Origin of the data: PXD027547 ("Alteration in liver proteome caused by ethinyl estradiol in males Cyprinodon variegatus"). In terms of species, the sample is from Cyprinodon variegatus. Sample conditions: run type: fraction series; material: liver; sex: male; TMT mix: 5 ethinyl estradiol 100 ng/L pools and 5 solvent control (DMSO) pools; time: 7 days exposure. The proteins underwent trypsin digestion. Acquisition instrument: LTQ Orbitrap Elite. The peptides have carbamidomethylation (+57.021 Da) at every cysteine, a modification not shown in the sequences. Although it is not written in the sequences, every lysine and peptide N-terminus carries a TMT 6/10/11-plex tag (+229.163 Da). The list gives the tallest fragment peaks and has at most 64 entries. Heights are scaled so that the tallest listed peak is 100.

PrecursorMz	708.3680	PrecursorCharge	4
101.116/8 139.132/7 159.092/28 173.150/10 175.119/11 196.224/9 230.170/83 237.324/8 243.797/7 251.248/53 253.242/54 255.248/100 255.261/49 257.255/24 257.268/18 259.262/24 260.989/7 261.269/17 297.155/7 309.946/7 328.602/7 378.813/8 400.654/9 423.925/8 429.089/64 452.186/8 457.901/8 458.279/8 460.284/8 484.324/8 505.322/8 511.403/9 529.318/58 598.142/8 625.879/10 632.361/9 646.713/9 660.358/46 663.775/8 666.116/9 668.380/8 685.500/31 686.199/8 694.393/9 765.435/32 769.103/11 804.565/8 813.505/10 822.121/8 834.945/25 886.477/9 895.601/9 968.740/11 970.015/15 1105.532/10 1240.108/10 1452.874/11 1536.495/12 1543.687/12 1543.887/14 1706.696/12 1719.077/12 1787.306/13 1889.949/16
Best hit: LGEMWNTTSSEDKQPYEK 90%
Monoisotopic mass: 2829.4463 Da; Matched intensity: 26%; Bonds covered: 7 of 17; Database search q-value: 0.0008; From protein: High mobility group protein B1-like (A0A3Q2CZM1); Taxon: Cyprinodon variegatus; Neutral mass: 2829.443 Da
Peak labels: y2 +EK (505.32), y3 +Y (668.38), y4 +P (765.44), y6++ +KQ (625.88), y10++ (834.95), b3 +LGE (529.32), b4 +M (660.36), a4 (632.36), immonium W (159.09), cleaved tag (230.17)